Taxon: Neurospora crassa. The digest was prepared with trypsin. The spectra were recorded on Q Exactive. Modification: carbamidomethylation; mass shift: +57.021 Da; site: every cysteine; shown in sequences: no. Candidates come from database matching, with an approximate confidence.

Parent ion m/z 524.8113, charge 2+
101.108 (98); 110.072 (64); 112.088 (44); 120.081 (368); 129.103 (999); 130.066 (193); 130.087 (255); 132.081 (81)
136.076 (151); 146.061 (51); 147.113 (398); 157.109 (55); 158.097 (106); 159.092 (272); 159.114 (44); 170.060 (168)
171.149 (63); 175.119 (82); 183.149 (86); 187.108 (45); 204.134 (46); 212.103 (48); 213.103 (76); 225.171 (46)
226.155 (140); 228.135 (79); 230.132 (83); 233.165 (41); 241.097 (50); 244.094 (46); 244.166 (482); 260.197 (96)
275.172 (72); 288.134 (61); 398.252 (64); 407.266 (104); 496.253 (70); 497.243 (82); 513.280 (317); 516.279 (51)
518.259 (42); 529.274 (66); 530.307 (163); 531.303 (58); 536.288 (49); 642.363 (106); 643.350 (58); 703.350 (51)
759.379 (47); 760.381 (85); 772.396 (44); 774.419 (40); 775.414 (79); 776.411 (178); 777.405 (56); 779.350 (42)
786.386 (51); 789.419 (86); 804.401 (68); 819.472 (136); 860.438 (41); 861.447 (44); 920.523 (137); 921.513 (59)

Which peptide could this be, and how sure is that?
KTGAGNIFIK (near certain, 99%)

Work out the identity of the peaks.
  101.11 a1
  120.08 imm(F)
  129.10 y1-H2O
  130.09 y1-NH3
  147.11 y1
  260.20 y2
  407.27 y3
  529.27 b6
  642.36 b7
  772.40 b8-NH3
  789.42 b8
  819.47 y8
  920.52 y9

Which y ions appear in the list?
y1, y2, y3, y8 and y9.

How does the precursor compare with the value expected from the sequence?
The error is +0.3 ppm, given a calculated m/z of 524.8111.

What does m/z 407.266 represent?
m/z 407.266 is assigned as y3, that is, the last 3 residues (FIK), charge 1+.

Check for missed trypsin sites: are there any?
1 altogether: after K1.